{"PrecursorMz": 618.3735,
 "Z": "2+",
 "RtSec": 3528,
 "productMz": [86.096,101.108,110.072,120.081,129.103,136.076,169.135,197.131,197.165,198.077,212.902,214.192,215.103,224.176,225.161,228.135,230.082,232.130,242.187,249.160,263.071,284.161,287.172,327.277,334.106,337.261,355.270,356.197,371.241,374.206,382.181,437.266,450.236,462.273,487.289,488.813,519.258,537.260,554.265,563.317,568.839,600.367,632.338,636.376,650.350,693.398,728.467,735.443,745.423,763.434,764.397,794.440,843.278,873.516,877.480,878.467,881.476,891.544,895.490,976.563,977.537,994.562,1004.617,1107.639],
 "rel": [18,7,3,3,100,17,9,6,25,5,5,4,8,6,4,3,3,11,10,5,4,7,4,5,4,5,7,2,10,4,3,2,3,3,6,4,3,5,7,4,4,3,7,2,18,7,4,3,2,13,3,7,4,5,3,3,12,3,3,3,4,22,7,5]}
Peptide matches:
- KILSTGKYLNV (99%)
Chemical formula: C57H98N14O16 | Mass error: +3.2 ppm | Explained intensity: 41% | Bond coverage: 9 of 10 | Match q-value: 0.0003
Assigned peaks: 86.096 -> immonium L/I, 101.108 -> a1+, 136.076 -> immonium Y, 214.192 -> a2+, 215.103 -> y2-NH3+, 224.176 -> b2-H2O+, 225.161 -> b2-NH3+, 232.130 -> y2+, 242.187 -> b2+, 287.172 -> int TGK, 327.277 -> a3+, 337.261 -> b3-H2O+, 355.270 -> b3+, 374.206 -> int STGK, 437.266 -> b8-H2O++, 450.236 -> int TGKY, 462.273 -> int GKYL, 600.367 -> b6+, 636.376 -> y5+, 693.398 -> y6+, 728.467 -> b7+, 794.440 -> y7+, 873.516 -> b8-H2O+, 881.476 -> y8+, 891.544 -> b8+, 976.563 -> y9-H2O+, 977.537 -> y9-NH3+, 994.562 -> y9+, 1004.617 -> b9+, 1107.639 -> y10+

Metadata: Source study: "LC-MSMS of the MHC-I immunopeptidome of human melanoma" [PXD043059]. The sample originates from Homo sapiens. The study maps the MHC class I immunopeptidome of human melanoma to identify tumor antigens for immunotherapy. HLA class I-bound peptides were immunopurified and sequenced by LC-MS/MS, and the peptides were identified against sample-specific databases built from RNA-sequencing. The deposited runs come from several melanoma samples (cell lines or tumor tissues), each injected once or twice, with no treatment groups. Recorded for this sample: extract: MHC class I immunoprecipitated peptides. Sample preparation did not include digestion with a protease. Acquisition was done on orbitrap.